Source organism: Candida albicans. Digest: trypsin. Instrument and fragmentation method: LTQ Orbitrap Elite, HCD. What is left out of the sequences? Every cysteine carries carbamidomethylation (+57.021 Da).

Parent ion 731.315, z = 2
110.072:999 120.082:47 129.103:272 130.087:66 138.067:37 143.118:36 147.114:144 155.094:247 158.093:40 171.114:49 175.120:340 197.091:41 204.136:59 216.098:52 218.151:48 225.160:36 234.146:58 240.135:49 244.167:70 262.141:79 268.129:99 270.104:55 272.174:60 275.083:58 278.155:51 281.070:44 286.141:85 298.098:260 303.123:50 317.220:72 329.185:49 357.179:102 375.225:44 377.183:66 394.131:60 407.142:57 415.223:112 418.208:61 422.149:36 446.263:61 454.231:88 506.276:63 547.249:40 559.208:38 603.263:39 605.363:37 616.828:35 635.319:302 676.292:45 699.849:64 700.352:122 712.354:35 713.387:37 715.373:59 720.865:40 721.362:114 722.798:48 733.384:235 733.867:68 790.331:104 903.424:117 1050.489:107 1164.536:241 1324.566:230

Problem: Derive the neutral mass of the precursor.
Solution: 1460.615 Da. Working: subtract the proton mass 1.00728 from the m/z, then multiply by 2.

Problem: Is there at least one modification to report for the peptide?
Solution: No, none.

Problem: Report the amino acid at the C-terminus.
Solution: R (arginine).

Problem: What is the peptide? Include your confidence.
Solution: HCNFLNEENER
Match confidence: near certain, 99%

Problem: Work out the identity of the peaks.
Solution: imm(H) at 110.072, y1+ at 175.120, b2+ at 298.098, y9+ at 1164.536, y10+ at 1324.566, y7+ at 903.424, y8+ at 1050.489, y6+ at 790.331, int. LNE at 357.179, y3+ at 418.208, b3-H2O+ at 394.131, int. CN at 275.083, a2+ at 270.104, precursor-NH3++ at 722.798, imm(F) at 120.082, y5+ at 676.292, y4+ at 547.249, y1-NH3+ at 158.093, b4+ at 559.208, int. CNF at 422.149